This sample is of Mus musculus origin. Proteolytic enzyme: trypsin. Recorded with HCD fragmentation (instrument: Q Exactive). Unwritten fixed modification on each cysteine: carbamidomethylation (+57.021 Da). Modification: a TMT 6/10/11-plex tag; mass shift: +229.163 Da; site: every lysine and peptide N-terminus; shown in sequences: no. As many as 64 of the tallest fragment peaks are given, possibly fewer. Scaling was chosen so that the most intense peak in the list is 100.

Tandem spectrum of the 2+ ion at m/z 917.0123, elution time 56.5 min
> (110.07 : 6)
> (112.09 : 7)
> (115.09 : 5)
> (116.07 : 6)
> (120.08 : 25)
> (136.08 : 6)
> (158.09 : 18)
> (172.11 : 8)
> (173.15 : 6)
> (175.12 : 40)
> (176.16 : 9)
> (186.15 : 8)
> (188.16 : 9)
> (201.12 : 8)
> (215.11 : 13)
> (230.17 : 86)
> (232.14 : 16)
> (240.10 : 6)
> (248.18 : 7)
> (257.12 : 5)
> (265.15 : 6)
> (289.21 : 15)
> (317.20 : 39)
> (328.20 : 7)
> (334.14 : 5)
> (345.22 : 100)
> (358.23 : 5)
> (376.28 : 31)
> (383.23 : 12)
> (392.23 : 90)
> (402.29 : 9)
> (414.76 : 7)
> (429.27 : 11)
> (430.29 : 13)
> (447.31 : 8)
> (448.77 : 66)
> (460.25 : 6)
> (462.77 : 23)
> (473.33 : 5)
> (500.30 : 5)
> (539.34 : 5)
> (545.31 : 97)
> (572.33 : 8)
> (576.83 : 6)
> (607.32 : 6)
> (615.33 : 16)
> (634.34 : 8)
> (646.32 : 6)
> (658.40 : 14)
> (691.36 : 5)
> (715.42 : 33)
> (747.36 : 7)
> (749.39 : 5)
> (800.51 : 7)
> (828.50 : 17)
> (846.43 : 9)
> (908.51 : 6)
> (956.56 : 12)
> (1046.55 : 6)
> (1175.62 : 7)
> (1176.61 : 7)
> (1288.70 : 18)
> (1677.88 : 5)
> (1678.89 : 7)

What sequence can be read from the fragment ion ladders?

The uncharged mass of the precursor at m/z 917.0123 (2+) is 1832.010 Da.

y fragments, read from the C-terminus, starting with one water and one proton (19.018):
y1 175.12: +156.10 = R
y2 232.14: +57.02 = G
y3 345.22: +113.08 = L/I
y4 460.25: +115.03 = D
y5 607.32: +147.07 = F
y7 749.39: +142.07 = maybe A + A
y(n) 1175.62: +426.23 = a gap of unknown composition
y(n) 1288.70: +113.08 = L/I
From the final y ion to the whole peptide (MH+): 544.32 = a gap of unknown composition

b series | from N-terminus | start H+ (1.007):
b1 317.20: +316.19 = S with the terminal +229.16
b2 430.29: +113.09 = L/I
b3 545.31: +115.02 = D
b4 658.40: +113.09 = L/I
b5 715.42: +57.02 = G
b6 828.50: +113.08 = L/I
b7 956.56: +128.06 = Q

The complement of y 749.39 lies 128.07 from b 956.56: Q

Sequence with mass gaps: SLDLGLQQ[142.07]FDLGR. Leu and Ile weigh the same, so both are written L.

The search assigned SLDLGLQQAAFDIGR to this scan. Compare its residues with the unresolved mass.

142.07 = AA (calculated 142.074)
The peptide's calculated mass is 1832.000 Da.

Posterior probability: 0.99
Marked peaks:
| m/z | ion |
|---|---|
| 112.09 | Imm-R-NH3 |
| 120.08 | Imm-F |
| 158.09 | y1-NH3 |
| 175.12 | y1 |
| 215.11 | y2-NH3 |
| 230.17 | whole tag |
| 232.14 | y2 |
| 257.12 | int(QQ) |
| 289.21 | a1 |
| 317.20 | b1 |
| 328.20 | y3-NH3 |
| 334.14 | int(AFD) |
| 345.22 | y3 |
| 402.29 | a2 |
| 430.29 | b2 |
| 460.25 | y4 |
| 545.31 | b3 |
| 607.32 | y5 |
| 658.40 | b4 |
| 715.42 | b5 |
| 749.39 | y7 |
| 800.51 | a6 |
| 828.50 | b6 |
| 956.56 | b7 |
| 1175.62 | y11 |
| 1176.61 | y11 isotope |
| 1288.70 | y12 |